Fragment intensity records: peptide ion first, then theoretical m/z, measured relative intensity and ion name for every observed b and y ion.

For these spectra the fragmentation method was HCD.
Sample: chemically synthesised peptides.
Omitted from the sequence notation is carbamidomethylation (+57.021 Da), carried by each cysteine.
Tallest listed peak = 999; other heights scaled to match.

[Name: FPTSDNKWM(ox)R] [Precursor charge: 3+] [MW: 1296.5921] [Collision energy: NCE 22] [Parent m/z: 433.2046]
ProductMz  RA         label
175.1190   10         y1
245.1284   50         b2
254.6205   10         y3 2+
318.6679   10         y4 2+
322.1544   10         y2
375.6894   160        y5 2+
433.2082   999        b4
476.7189   50         y7 2+
508.2337   60         y3
527.2427   360        y8 2+
548.2351   60         b5
575.7691   490        y9 2+

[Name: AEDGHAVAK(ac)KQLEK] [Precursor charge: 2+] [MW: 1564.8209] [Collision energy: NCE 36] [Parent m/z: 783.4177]
ProductMz  RA         label
147.1128   190        y1
201.0870   170        b2
276.1554   260        y2
389.2395   270        y3
510.1943   859        b5
517.2980   330        y4
581.2314   999        b6
597.3537   260        y10 2+
645.3930   270        y5
680.2998   879        b7
751.3369   320        b8
815.4985   240        y6
886.5356   859        y7
921.4424   739        b9
985.6041   390        y8
1056.6411  849        y9

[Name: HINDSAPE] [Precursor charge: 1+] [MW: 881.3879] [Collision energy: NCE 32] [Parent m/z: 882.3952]
ProductMz  RA         label
245.1132   584        y2
251.1503   914        b2
316.1503   74         y3
365.1932   170        b3
480.2201   574        b4
567.2521   404        b5
638.2892   999        b6
735.3420   53         b7

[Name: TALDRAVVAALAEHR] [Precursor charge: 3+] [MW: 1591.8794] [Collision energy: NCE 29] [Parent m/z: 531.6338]
ProductMz  RA         label
156.5926   20         y2 2+
173.0921   180        b2
175.1190   110        y1
256.6324   100        y4 2+
286.1761   10         b3
312.1779   260        y2
313.1745   270        y5 2+
314.6743   60         b6 2+
348.6930   180        y6 2+
364.2085   170        b7 2+
384.2116   190        y7 2+
413.7427   210        b8 2+
433.7458   80         y8 2+
441.2205   290        y3
449.2613   270        b9 2+
484.7798   170        b10 2+
512.2576   999        y4
541.3218   40         b11 2+
557.3042   20         b5
596.8491   50         y11 2+
625.3416   569        y5
628.3413   140        b6
654.3625   130        y12 2+
696.3787   450        y6
709.8912   10         b14 2+
710.9046   649        y13 2+
727.4097   460        b7
746.4232   140        y14 2+
767.4158   400        y7
826.4781   300        b8
866.4843   90         y8
897.5153   250        b9
968.5524   420        b10
1081.6365  40         b11

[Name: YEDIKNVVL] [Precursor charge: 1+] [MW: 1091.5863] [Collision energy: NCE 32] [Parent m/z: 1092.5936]
ProductMz  RA         label
231.1703   20         y2
293.1132   200        b2
408.1401   999        b3
521.2242   210        b4
572.3766   210        y5
649.3192   100        b5
685.4607   30         y6
763.3621   500        b6
862.4305   470        b7
961.4989   180        b8

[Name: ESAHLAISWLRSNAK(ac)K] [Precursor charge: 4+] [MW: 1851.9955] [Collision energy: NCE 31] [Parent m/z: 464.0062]
ProductMz  RA         label
147.1128   180        y1
317.2183   90         y2
373.2194   70         y6 2+
388.2554   30         y3
429.7614   539        y7 2+
522.6352   40         y13 3+
522.8011   509        y8 2+
538.2620   10         b5
546.3143   10         y14 3+
566.3171   999        y9 2+
575.3250   30         y15 3+
589.3304   40         y5
609.2991   60         b6
622.8591   140        y10 2+
658.3777   100        y11 2+
676.3595   30         b12 2+
714.9197   60         y12 2+
858.5156   50         y7
1131.6270  20         y9

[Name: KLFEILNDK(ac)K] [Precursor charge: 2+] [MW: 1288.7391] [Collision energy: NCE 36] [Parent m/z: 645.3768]
ProductMz  RA         label
147.1128   237        y1
242.1863   186        b2
317.2183   999        y2
389.2547   68         b3
432.2453   288        y3
546.2882   525        y4
631.3813   136        b5
659.3723   508        y5
744.4655   51         b6
772.4564   339        y6
901.4989   339        y7
973.5353   136        b8
1048.5674  745        y8
1161.6514  288        y9

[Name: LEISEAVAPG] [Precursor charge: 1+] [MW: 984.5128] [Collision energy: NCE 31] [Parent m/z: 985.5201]
ProductMz  RA         label
173.0921   417        y2
243.1339   999        b2
244.1292   198        y3
356.2180   384        b3
443.2500   176        b4
572.2926   241        b5
643.3297   944        b6
742.3981   329        b7
813.4352   165        b8

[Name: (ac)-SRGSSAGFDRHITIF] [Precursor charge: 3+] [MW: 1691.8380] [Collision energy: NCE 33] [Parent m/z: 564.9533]
ProductMz  RA         label
166.0863   200        y1
279.1703   110        y2
286.1510   30         b2
430.2045   10         b4
517.2365   70         b5
532.2494   290        b10 2+
588.2736   40         b6
600.7789   999        b11 2+
645.2951   80         b7
657.3209   230        b12 2+
707.8447   410        b13 2+
764.3868   70         b14 2+
907.3904   80         b9
1063.4916  20         b10

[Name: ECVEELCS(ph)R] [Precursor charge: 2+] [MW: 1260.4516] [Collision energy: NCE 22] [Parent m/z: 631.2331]
ProductMz  RA         label
175.1190   90         y1
290.0805   500        b2
342.1173   180        y2
389.1489   220        b3
437.1622   60         y6 2+
486.6964   160        y7 2+
502.1479   559        y3
518.1915   120        b4
566.7118   140        y8 2+
615.2320   879        y4
647.2341   100        b5
744.2746   629        y5
760.3182   100        b6
873.3172   999        y6
972.3856   829        y7